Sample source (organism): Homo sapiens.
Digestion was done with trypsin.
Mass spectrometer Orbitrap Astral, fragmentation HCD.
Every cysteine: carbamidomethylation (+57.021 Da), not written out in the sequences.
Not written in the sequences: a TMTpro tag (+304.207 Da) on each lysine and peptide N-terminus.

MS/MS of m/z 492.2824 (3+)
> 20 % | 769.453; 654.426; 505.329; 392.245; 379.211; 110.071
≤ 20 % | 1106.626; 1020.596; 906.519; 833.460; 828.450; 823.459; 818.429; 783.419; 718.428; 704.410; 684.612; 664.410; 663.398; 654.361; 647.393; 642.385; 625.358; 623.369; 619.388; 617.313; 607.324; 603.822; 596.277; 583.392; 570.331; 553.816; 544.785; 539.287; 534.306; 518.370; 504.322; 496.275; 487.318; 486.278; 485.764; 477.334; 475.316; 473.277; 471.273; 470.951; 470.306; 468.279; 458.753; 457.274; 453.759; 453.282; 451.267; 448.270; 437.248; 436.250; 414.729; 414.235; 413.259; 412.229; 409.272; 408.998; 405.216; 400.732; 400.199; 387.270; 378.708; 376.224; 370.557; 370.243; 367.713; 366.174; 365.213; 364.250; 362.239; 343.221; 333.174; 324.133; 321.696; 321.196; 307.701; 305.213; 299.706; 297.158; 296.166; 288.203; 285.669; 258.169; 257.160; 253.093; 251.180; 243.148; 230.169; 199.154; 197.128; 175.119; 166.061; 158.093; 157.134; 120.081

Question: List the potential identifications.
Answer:
1. SLHDAIM(+15.99)IVR | 0.99

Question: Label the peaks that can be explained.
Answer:
H immonium: 110.07
y1-NH3: 158.09
y1: 175.12
int(HD): 253.09
y2-NH3: 257.16
cleaved tag: 305.21
b3 2+: 321.70
a1: 364.25
int(LHD): 366.17
y3-NH3: 370.24
b4 2+: 379.21
y3: 387.27
b1: 392.25
b5 2+: 414.73
y8-CH4SO 2+: 453.76
y4-CH4SO: 470.31
parent-CH4SO 3+: 470.95
b6 2+: 471.27
int(IM(+15.99)IV): 473.28
a2: 477.33
y8 2+: 485.76
parent-H2O 3+: 486.28
b2-H2O: 487.32
b2: 505.33
y4: 534.31
b7 2+: 544.79
y5-CH4SO: 583.39
b3: 642.39
y5: 647.39
y6-CH4SO: 654.43
y6: 718.43
y7-CH4SO: 769.45
b5: 828.45
y7: 833.46
y8-CH4SO: 906.52

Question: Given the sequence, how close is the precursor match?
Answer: A theoretical m/z of 492.2839 puts the error at -3.0 ppm.

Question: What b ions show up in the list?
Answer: b1, b2, b3, b4, b5, b6 and b7.